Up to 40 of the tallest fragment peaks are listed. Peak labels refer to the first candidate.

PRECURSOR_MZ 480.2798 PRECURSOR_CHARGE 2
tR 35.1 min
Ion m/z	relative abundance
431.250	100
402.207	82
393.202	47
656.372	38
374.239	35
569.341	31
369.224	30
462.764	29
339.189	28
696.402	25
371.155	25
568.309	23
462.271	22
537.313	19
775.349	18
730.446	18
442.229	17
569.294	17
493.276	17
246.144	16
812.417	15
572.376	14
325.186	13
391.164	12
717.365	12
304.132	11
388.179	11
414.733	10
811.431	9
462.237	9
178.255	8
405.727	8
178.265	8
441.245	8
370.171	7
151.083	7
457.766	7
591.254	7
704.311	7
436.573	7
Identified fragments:
y2	246.144
y3	374.239
y5	572.376
y7	730.446
b4	388.179
b8++	414.733
b4-H2O	370.171
b4-NH3	371.155
b6-H2O	568.309
b6-NH3	569.294
b7-H2O	696.402
b8-NH3	811.431
b8-H2O++	405.727
Likeliest peptide: QTSAVVKNL 98%
Monoisotopic mass: 958.5447 Da; Error: +0.3 ppm; Explained intensity: 26%; Bond coverage: 5 of 8; Order not fixed by the main ion series: Q1-T2, S3-A4
Likely co-fragmented peptide: GVM[Oxidation]SPPLSR, 2+, precursor 480.25. Ions: b3 304.132, b4 391.164, y5 569.341, y6 656.372

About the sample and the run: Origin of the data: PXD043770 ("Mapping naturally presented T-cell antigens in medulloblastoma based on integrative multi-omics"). Species of origin: Homo sapiens. Experimental condition: material: brain tumor tissue; clinical group: medulloblastoma; extract: HLA class I immunoprecipitation (W6/32). These are peptides measured without any protease digest. The measurements used Orbitrap Fusion Lumos as the mass spectrometer and CID for fragmentation.